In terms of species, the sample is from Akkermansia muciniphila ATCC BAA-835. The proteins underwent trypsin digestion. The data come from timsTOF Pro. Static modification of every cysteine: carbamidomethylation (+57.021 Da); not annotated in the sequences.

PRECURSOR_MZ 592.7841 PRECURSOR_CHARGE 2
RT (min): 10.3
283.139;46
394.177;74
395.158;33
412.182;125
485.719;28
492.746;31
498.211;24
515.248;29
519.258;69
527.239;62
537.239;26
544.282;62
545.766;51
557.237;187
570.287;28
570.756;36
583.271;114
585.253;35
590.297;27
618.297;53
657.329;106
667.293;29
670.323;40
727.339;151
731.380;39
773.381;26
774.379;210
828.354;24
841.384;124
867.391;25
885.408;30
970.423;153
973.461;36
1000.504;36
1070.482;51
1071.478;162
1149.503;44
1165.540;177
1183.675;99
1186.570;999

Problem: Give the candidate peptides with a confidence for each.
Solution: ITENGIYSCK, 0.99

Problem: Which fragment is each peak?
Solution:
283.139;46 ?
394.177;74 y3
395.158;33 ?
412.182;125 ?
485.719;28 y8^2
492.746;31 ?
498.211;24 b5-17
515.248;29 b5
519.258;69 ?
527.239;62 y9-18^2
537.239;26 ?
544.282;62 ?
545.766;51 ?
557.237;187 y4
570.287;28 ?
570.756;36 ?
583.271;114 ?
585.253;35 ?
590.297;27 ?
618.297;53 ?
657.329;106 ?
667.293;29 ?
670.323;40 y5
727.339;151 y6
731.380;39 ?
773.381;26 b7-18
774.379;210 b7-17
828.354;24 ?
841.384;124 y7
867.391;25 ?
885.408;30 ?
970.423;153 y8
973.461;36 ?
1000.504;36 ?
1070.482;51 ?
1071.478;162 y9
1149.503;44 ?
1165.540;177 ?
1183.675;99 ?
1186.570;999 ?

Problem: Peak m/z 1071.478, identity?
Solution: m/z 1071.478 is identified as y9, representing the last 9 residues (TENGIYSCK), charge 1+.

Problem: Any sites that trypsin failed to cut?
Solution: Count: 0.

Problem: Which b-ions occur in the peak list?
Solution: b5.